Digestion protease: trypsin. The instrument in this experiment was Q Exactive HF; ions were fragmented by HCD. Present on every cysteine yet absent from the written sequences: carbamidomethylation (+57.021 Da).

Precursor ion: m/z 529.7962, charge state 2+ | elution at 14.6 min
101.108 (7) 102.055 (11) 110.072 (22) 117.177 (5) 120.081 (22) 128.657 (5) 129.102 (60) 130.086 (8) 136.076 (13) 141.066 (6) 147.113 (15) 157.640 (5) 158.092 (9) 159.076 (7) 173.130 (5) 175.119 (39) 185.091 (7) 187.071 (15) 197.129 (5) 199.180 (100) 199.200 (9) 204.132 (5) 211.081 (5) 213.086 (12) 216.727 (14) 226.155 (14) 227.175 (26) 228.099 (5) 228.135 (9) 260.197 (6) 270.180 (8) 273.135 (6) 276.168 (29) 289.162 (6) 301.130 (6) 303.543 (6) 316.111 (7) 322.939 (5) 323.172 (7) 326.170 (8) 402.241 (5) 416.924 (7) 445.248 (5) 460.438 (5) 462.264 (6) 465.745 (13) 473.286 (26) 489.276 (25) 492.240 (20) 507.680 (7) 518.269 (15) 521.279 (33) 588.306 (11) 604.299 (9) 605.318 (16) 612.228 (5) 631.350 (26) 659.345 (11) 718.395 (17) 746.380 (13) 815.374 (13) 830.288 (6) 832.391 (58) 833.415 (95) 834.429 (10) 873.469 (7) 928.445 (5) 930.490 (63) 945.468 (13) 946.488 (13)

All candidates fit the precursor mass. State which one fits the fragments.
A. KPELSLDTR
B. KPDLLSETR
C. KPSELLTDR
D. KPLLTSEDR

Best fit: B

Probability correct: 0.99
Matched peaks:
- a1+, 101.108
- E immonium, 102.055
- y1-NH3+, 158.092
- y1+, 175.119
- b2+, 226.155
- y2+, 276.168
- b3-H2O+, 323.172
- internal PDL, 326.170
- y8++, 465.745
- y4+, 492.240
- p-NH3++, 521.279
- y5-NH3+, 588.306
- y5+, 605.318
- y6+, 718.395
- y8+, 930.490